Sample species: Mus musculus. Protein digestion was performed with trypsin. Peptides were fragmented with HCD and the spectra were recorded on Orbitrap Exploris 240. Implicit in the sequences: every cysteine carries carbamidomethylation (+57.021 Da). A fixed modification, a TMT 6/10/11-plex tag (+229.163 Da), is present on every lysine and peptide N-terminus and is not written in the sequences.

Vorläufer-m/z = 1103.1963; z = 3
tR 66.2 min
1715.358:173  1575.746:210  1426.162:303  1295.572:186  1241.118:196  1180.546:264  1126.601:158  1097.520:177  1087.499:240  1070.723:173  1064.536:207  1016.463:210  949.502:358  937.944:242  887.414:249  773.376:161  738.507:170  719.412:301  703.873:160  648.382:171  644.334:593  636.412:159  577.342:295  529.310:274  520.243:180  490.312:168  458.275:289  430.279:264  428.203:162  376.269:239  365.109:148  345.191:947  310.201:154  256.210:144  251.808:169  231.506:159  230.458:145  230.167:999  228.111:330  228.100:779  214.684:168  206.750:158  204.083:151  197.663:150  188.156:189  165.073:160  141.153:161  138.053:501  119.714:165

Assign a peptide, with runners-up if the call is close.
* DIAN[Deamidated]ENEAQFQIRDCPLNTEAASNK (high)

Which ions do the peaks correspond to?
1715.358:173[none]  1575.746:210[none]  1426.162:303[none]  1295.572:186[none]  1241.118:196[none]  1180.546:264[none]  1126.601:158[none]  1097.520:177[parent-NH3^3]  1087.499:240[b8]  1070.723:173[none]  1064.536:207[none]  1016.463:210[b7]  949.502:358[y7]  937.944:242[b14^2]  887.414:249[b6]  773.376:161[b5]  738.507:170[none]  719.412:301[y5]  703.873:160[none]  648.382:171[y4]  644.334:593[b4]  636.412:159[none]  577.342:295[y3]  529.310:274[b3]  520.243:180[none]  490.312:168[y2]  458.275:289[b2]  430.279:264[a2]  428.203:162[none]  376.269:239[y1]  365.109:148[none]  345.191:947[b1]  310.201:154[none]  256.210:144[none]  251.808:169[none]  231.506:159[none]  230.458:145[none]  230.167:999[intact tag]  228.111:330[none]  228.100:779[none]  214.684:168[none]  206.750:158[none]  204.083:151[none]  197.663:150[none]  188.156:189[none]  165.073:160[none]  141.153:161[none]  138.053:501[none]  119.714:165[none]